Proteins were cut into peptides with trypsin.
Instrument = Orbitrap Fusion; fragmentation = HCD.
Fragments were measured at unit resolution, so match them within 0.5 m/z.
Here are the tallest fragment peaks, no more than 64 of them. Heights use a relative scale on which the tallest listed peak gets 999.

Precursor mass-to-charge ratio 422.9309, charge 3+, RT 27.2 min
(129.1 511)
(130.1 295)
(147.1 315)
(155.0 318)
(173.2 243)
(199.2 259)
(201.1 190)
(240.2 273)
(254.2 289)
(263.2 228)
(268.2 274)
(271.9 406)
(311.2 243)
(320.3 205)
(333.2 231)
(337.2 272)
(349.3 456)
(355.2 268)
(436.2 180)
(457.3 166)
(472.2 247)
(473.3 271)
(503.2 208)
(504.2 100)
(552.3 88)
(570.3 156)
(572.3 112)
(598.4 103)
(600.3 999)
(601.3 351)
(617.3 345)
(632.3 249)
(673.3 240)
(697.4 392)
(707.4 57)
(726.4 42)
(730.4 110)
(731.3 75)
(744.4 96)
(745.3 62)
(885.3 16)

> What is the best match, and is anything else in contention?
LKQSLPPGLSVK
Confidence: 0.99

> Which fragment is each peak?
| m/z | ion |
|---|---|
| 147.1 | y1 |
| 333.2 | y3 |
| 503.2 | y5 |
| 600.3 | y6 |
| 697.4 | y7 |
| 349.3 | y7^2 |
| 457.3 | b4 |
| 570.3 | b5 |
| 129.1 | y1-H2O |
| 601.3 | y6 13C |